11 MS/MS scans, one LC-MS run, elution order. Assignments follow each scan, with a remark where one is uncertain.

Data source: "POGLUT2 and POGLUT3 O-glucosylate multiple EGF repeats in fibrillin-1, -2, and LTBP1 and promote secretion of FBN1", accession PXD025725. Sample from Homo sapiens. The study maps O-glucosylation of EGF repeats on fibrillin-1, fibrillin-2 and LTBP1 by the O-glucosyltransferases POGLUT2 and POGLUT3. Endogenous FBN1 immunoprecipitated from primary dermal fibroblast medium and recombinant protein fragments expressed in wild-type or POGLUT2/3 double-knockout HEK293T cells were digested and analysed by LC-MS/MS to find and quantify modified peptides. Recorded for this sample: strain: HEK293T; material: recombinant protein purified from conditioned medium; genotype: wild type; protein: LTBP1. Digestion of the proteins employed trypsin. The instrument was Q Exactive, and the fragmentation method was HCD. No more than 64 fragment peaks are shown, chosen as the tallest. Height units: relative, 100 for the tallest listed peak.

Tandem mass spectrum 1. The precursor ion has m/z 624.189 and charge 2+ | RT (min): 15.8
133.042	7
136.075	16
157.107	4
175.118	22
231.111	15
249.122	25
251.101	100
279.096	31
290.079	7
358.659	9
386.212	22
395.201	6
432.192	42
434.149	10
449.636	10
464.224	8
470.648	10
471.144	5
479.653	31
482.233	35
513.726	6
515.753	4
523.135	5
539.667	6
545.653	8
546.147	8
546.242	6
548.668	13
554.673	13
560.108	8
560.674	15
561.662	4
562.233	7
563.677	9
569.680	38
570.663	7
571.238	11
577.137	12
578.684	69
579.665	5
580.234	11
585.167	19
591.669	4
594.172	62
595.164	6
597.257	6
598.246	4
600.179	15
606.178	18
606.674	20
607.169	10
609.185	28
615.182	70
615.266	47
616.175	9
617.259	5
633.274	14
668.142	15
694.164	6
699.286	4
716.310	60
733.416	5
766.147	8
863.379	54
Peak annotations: none made
Top hit: no peptide assigned

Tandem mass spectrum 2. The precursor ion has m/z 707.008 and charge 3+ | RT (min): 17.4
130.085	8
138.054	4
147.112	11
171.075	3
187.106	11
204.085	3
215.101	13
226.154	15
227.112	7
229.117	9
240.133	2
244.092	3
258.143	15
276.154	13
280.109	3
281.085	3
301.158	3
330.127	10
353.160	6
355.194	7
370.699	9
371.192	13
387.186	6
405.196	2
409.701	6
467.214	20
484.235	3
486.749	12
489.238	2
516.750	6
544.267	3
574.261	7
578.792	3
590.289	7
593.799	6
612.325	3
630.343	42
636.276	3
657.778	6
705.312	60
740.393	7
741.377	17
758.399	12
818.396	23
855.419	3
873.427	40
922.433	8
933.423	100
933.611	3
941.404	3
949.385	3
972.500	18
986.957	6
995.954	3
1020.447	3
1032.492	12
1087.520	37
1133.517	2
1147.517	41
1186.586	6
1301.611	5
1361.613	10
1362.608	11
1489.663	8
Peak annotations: 147.112 [y1], 276.154 [y2], 405.196 [y3], 630.343 [y5], 758.399 [y6], 873.427 [y7], 972.500 [y8], 486.749 [y8²⁺], 1087.520 [y9], 544.267 [y9²⁺], 1186.586 [y10], 593.799 [y10²⁺], 1301.611 [y11], 301.158 [b2], 489.238 [b4], 590.289 [b5], 705.312 [b6], 353.160 [b6²⁺], 818.396 [b7], 409.701 [b7²⁺], 933.423 [b8], 467.214 [b8²⁺], 1032.492 [b9], 516.750 [b9²⁺], 1147.517 [b10], 574.261 [b10²⁺], 1361.613 [b12], 1489.663 [b13], 922.433 [b16²⁺], 986.957 [b17²⁺], 130.085 [y1-NH3], 258.143 [y2-H2O], 387.186 [y3-H2O], 612.325 [y5-H2O], 740.393 [y6-H2O], 741.377 [y6-NH3], 370.699 [y6-H2O²⁺], 371.192 [y6-NH3²⁺], 855.419 [y7-H2O], 187.106 [int DV-CO], 215.101 [int DV], 226.154 [int PK], 229.117 [int DL], 244.092 [int DQ], 330.127 [int DVD], 355.194 [int PKE], 484.235 [int PKEE], 1362.608 [b12 13C]
Top hit: [+57.0215]-SRTSTDLDVDVDQPKEEK (70%) / another sequence or form (30%)

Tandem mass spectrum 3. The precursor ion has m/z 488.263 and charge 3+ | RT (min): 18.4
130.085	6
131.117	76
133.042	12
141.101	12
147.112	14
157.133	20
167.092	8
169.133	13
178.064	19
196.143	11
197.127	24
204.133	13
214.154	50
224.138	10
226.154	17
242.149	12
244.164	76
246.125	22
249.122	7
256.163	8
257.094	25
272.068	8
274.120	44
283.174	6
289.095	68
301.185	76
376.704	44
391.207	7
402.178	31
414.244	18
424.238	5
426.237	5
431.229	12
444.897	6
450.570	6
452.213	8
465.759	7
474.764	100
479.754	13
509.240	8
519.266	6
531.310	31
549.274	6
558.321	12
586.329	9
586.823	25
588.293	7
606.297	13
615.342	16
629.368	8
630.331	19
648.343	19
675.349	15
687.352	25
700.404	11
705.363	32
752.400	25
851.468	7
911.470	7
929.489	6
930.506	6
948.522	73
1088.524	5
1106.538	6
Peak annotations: none made
Top hit: no peptide assigned

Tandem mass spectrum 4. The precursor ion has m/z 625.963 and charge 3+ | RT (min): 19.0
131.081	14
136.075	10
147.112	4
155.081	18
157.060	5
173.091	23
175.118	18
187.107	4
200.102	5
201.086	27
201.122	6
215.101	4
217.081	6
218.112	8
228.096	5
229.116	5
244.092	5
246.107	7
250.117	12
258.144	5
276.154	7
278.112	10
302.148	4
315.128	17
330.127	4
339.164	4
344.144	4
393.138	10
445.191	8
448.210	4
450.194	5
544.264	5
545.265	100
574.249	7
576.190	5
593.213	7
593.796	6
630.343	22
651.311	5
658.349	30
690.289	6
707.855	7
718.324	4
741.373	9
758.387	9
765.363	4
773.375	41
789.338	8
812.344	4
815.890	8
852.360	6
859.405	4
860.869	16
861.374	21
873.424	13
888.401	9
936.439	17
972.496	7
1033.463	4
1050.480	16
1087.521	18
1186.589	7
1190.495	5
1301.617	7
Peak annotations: 147.112 [y1], 276.154 [y2], 630.343 [y5], 873.424 [y7], 972.496 [y8], 1087.521 [y9], 544.264 [y9²⁺], 1186.589 [y10], 593.796 [y10²⁺], 1301.617 [y11], 651.311 [y11²⁺], 707.855 [y12²⁺], 765.363 [y13²⁺], 815.890 [y14²⁺], 859.405 [y15²⁺], 246.107 [b2], 690.289 [b6], 258.144 [y2-H2O], 741.373 [y6-NH3], 228.096 [b2-H2O], 131.081 [a1], 218.112 [a2], 330.127 [int DVD], 344.144 [int DLD], 445.191 [int TDLD]
Top hit: [+57.0215]-TSTDLDVDVDQPKEEK (80%) / another sequence or form (20%)

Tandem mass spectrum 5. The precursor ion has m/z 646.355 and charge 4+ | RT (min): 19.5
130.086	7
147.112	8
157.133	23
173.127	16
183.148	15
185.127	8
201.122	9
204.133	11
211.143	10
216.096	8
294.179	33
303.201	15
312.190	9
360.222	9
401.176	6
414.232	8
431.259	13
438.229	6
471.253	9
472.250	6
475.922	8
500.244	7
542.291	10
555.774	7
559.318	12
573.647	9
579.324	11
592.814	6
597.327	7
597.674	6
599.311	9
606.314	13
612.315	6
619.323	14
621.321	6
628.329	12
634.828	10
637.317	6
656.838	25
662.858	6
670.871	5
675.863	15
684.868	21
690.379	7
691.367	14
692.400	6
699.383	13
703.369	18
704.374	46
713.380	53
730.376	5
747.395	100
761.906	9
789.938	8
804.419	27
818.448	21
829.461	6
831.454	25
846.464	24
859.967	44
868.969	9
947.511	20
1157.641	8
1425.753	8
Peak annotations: 147.112 [y1], 303.201 [y3], 431.259 [y4], 559.318 [y5], 747.395 [y7], 846.464 [y8], 947.511 [y9], 1157.641 [y11], 185.127 [b2], 579.324 [b6], 692.400 [b7], 829.461 [b8], 606.314 [b11²⁺], 656.838 [b12²⁺], 438.229 [b12³⁺], 1425.753 [b13], 713.380 [b13²⁺], 475.922 [b13³⁺], 761.906 [b14²⁺], 818.448 [b15²⁺], 868.969 [b16²⁺], 130.086 [y1-NH3], 414.232 [y4-NH3], 542.291 [y5-NH3], 704.374 [b13-H2O²⁺], 859.967 [b16-H2O²⁺], 157.133 [a2], 173.127 [int TV-CO], 183.148 [int LP-CO], 201.122 [int TV], 211.143 [int LP], 216.096 [int SQ], 294.179 [int TLP-H2O], 312.190 [int TLP], 401.176 [int SQQG]
Top hit: ALGTHVIHSTH[+57.0215]TLPLTVTSQQGVK (60%) / ALGTHVIH[+57.0215]STHTLPLTVTSQQGVK (10%) / another sequence or form (30%)

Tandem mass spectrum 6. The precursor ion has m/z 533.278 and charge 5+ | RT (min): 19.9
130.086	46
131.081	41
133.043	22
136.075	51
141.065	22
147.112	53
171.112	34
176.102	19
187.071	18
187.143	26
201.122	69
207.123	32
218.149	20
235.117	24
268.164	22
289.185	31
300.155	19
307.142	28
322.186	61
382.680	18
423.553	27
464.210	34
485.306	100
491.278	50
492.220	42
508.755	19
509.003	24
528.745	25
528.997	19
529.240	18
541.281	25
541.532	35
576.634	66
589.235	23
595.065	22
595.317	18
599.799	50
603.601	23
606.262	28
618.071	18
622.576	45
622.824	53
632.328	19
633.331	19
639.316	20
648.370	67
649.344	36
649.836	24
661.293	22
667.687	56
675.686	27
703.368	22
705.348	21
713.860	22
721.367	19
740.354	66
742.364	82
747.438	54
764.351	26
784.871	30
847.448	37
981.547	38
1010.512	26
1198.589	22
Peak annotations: none made
Top hit: unassigned

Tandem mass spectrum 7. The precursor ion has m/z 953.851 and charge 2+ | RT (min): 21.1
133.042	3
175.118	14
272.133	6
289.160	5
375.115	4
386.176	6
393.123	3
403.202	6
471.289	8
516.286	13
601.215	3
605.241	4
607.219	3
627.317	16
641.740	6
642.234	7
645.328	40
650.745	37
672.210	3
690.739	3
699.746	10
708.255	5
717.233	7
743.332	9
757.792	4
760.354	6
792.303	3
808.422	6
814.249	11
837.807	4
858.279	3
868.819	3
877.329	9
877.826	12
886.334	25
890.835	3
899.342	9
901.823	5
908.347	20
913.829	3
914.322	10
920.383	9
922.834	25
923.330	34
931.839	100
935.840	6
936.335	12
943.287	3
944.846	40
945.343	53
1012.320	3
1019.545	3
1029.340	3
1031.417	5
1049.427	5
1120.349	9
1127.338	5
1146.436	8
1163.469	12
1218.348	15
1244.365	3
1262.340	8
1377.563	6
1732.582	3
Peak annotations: none made
Top hit: no confident match

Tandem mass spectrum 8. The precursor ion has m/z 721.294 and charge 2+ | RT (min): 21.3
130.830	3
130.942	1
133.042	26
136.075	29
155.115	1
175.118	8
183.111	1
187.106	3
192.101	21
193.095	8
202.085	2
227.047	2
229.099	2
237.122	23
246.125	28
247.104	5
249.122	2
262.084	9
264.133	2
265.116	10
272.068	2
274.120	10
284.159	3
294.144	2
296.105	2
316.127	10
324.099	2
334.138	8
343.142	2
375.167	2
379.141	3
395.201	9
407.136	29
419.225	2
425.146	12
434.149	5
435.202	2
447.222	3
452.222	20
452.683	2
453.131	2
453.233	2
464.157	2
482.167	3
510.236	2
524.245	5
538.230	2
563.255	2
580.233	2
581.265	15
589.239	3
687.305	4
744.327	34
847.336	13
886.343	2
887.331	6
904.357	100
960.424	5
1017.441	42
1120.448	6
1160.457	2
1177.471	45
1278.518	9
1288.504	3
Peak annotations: 175.118 [y1], 395.201 [y3], 581.265 [y4], 744.327 [y5], 904.357 [y6], 452.683 [y6²⁺], 1017.441 [y7], 1177.471 [y8], 589.239 [y8²⁺], 1278.518 [y9], 265.116 [b2], 425.146 [b3], 538.230 [b4], 563.255 [y4-H2O], 886.343 [y6-H2O], 887.331 [y6-NH3], 580.233 [y8-H2O²⁺], 247.104 [b2-H2O], 407.136 [b3-H2O], 237.122 [a2], 510.236 [a4], 246.125 [int C[+57.0215]I-CO], 262.084 [int TC[+57.0215]], 274.120 [int C[+57.0215]I], 296.105 [int C[+57.0215]Y-CO], 324.099 [int C[+57.0215]Y], 375.167 [int TC[+57.0215]I], 434.149 [int C[+57.0215]IC[+57.0215]], 133.042 [Imm-C(cam)], 136.075 [Imm-Y]
Top hit: YTC[+57.0215]IC[+57.0215]YE[+57.0215]GYR (25%) / another sequence or form (75%)

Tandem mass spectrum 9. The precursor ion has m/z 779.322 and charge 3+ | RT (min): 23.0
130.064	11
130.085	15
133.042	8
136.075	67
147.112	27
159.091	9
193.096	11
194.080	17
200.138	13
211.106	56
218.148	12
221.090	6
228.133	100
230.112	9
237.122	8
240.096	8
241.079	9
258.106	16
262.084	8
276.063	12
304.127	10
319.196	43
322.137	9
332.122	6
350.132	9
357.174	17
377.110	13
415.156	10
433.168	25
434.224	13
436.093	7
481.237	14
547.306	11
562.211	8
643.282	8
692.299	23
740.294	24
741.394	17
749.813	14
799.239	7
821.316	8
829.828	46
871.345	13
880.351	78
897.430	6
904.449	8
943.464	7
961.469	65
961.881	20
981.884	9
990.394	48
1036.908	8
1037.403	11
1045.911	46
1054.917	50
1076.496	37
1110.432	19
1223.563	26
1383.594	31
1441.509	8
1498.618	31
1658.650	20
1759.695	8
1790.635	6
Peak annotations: 147.112 [y1], 218.148 [y2], 319.196 [y3], 434.224 [y4], 547.306 [y5], 904.449 [y7], 961.469 [y8], 481.237 [y8²⁺], 1076.496 [y9], 1223.563 [y10], 1383.594 [y11], 692.299 [y11²⁺], 1498.618 [y12], 749.813 [y12²⁺], 1658.650 [y13], 829.828 [y13²⁺], 1759.695 [y14], 880.351 [y14²⁺], 961.881 [y15²⁺], 990.394 [y16²⁺], 1054.917 [y17²⁺], 228.133 [b2], 357.174 [b3], 130.085 [y1-NH3], 943.464 [y8-H2O], 871.345 [y14-H2O²⁺], 981.884 [y16-NH3²⁺], 1045.911 [y17-H2O²⁺], 1110.432 [y18-NH3²⁺], 211.106 [b2-NH3], 821.316 [b7-NH3], 200.138 [a2], 193.096 [int GY-CO], 221.090 [int GY], 230.112 [int QE-CO], 240.096 [int QE-H2O], 258.106 [int QE], 262.084 [int TC[+57.0215]], 276.063 [int C[+57.0215]D], 304.127 [int GYT-H2O], 322.137 [int GYT], 332.122 [int EGY-H2O], 350.132 [int EGY], 377.110 [int TC[+57.0215]D], 436.093 [int C[+57.0215]DC[+57.0215]], 133.042 [Imm-C(cam)], 136.075 [Imm-Y]
Top hit: VQEGYTC[+57.0215]DC[+57.0215]FDGYH[+57.0215]LDTAK (75%) / another sequence or form (25%)

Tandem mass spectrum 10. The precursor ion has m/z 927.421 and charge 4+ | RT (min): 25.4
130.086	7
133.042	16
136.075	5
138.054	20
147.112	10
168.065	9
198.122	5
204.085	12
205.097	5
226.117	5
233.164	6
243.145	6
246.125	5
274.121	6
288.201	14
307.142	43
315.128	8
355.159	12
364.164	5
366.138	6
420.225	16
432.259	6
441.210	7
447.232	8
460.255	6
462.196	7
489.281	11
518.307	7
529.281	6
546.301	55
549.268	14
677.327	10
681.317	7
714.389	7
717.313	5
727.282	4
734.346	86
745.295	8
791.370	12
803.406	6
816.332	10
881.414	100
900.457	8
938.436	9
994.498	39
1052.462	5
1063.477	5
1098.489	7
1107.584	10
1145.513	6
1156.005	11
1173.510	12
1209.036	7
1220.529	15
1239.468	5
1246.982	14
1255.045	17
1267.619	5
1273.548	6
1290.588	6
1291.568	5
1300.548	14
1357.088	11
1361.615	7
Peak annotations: 147.112 [y1], 307.142 [y2], 420.225 [y3], 549.268 [y4], 677.327 [y5], 734.346 [y6], 881.414 [y7], 441.210 [y7²⁺], 994.498 [y8], 1107.584 [y9], 1267.619 [y10], 1173.510 [y20²⁺], 1209.036 [y21²⁺], 1273.548 [y22²⁺], 243.145 [b2], 447.232 [b4], 546.301 [b5], 714.389 [b7], 900.457 [b9], 1290.588 [b13], 1361.615 [b14], 681.317 [b14²⁺], 1098.489 [b22²⁺], 1156.005 [b23²⁺], 1220.529 [b24²⁺], 1300.548 [b25²⁺], 1357.088 [b26²⁺], 130.086 [y1-NH3], 226.117 [b2-NH3], 518.307 [a5], 205.097 [int GF], 246.125 [int C[+57.0215]L-CO], 274.121 [int C[+57.0215]L], 315.128 [int GQE], 355.159 [int PAGE], 462.196 [int FGQE], 489.281 [int K[+57.0215]GFV], 133.042 [Imm-C(cam)], 136.075 [Imm-Y]
Top hit: GK[+57.0215]GFVPAGESSSEAGGENYKDADEC[+57.0215]LLFGQEIC[+57.0215]K (60%) / [+57.0215]-GKGFVPAGESSSEAGGENYKDADEC[+57.0215]LLFGQEIC[+57.0215]K (10%) / another sequence or form (30%)

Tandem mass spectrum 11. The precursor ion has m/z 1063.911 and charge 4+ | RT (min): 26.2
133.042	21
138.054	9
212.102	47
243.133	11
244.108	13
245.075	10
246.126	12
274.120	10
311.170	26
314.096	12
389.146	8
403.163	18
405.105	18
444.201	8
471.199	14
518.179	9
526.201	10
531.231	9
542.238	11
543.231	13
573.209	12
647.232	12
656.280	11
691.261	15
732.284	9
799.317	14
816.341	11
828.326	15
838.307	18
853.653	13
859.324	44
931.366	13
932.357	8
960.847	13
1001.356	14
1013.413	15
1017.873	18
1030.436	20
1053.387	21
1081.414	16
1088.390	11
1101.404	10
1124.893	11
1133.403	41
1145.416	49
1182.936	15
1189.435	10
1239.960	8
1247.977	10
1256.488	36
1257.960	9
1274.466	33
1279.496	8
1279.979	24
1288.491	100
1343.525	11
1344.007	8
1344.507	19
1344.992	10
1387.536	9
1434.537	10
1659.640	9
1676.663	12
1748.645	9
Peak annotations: 444.201 [y3], 531.231 [y4], 691.261 [y5], 1001.356 [y7], 1088.390 [y8], 1145.416 [y9], 573.209 [y9²⁺], 1274.466 [y10], 1387.536 [y11], 1748.645 [y14], 960.847 [y16²⁺], 1017.873 [y17²⁺], 1053.387 [y18²⁺], 1133.403 [y19²⁺], 1182.936 [y20²⁺], 1239.960 [y21²⁺], 1288.491 [y22²⁺], 859.324 [y22³⁺], 244.108 [b2], 543.231 [b5], 816.341 [b7], 931.366 [b8], 1030.436 [b9], 1434.537 [b12], 1676.663 [b14], 1081.414 [y9-CH4SO], 1101.404 [y19-CH4SO²⁺], 1124.893 [y19-NH3²⁺], 1279.979 [y22-NH3²⁺], 1344.007 [y23-H2O²⁺], 526.201 [b5-NH3], 799.317 [b7-NH3], 1013.413 [b9-NH3], 1256.488 [b11-H2O], 1659.640 [b14-NH3], 212.102 [int PN], 243.133 [int LE], 245.075 [int DE], 246.126 [int C[+57.0215]L-CO], 274.120 [int C[+57.0215]L], 311.170 [int PNV], 389.146 [int C[+57.0215]LD], 403.163 [int EC[+57.0215]L], 405.105 [int DEC[+57.0215]], 471.199 [int PNVC[+57.0215]], 542.238 [int PNVC[+57.0215]A], 656.280 [int PNVC[+57.0215]AN], 133.042 [Imm-C(cam)], 1344.507 [y23-H2O²⁺ 13C]
Top hit: GWNGQC[+57.0215]LDVDEC[+57.0215]LEPNVC[+57.0215]ANGDC[+57.0215]SNLEGSYM[+15.9949]C[+57.0215]SC[+57.0215]HK picked at isotope +1 (99%)
Elemental formula: C168H255N51O65S7